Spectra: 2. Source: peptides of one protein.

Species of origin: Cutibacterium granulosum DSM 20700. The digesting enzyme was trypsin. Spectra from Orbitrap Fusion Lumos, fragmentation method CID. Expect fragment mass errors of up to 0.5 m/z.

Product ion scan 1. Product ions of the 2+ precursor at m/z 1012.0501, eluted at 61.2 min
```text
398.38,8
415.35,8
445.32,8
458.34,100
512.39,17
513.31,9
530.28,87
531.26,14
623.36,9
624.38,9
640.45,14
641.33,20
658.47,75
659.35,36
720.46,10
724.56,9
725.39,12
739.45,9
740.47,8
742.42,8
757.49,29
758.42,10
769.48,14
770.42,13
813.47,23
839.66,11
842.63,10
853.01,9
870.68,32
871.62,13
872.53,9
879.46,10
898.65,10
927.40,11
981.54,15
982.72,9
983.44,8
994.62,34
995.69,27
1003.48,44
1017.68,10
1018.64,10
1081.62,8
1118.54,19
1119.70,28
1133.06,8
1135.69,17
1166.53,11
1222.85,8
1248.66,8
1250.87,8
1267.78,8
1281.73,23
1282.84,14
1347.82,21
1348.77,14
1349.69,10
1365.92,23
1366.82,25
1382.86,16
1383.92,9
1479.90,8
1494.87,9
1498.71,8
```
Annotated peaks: 530.28 [y5], 658.47 [y6], 1003.48 [prec-H2O++], 659.35 [y6 iso1], 870.68 [y8 or y15++], 757.49 [y7], 1365.92 [b12 or y12-NH3], 1281.73 [y11], 1347.82 [b12-H2O], 641.33 [b6], 1118.54 [y10], 1135.69 [b10-H2O], 512.39 [y5-H2O], 1382.86 [y12], 640.45 [y6-H2O], 531.26 [y5 iso1], 1348.77 [b12-H2O iso1], 1282.84 [y11 iso1], 725.39 [b7-NH3], 758.42 [y7 iso1], 1017.68 [y9], 623.36 [b6-H2O], 739.45 [y7-H2O], 1383.92 [y12 iso1], 1479.90 [y13-NH3], 742.42 [b7], 1248.66 [b11-H2O], 415.35 [y4-H2O]
Interpretation: GLLDQNTYTFLVKPTANK, 0.99

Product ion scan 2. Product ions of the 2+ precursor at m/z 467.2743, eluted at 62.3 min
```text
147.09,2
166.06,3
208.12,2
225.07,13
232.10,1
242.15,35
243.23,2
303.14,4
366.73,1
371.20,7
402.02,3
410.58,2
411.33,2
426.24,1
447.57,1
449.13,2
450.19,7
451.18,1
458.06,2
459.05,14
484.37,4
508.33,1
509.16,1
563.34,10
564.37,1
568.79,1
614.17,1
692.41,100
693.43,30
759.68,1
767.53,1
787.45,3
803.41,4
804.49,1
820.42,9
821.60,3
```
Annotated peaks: 692.41 [y6], 242.15 [b2], 693.43 [y6 iso1], 459.05 [prec-NH3++], 225.07 [b2-NH3], 563.34 [y5], 820.42 [y7], 371.20 [b3], 450.19 [y4], 803.41 [y7-NH3], 303.14 [y3], 484.37 [b4], 821.60 [y7 iso1], 787.45 [b7], 147.09 [y1], 451.18 [y4 iso1], 564.37 [y5 iso1], 804.49 [y7-NH3 iso1]
Interpretation: IQEIFGVK, 0.99

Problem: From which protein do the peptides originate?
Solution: Large ribosomal subunit protein uL23 (rplW, U1ETM8).

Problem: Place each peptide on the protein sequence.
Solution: GLLDQNTYTFLVKPTANK (24-41), IQEIFGVK (48-55).

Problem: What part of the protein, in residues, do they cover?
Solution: 26 of its 102 residues (25%).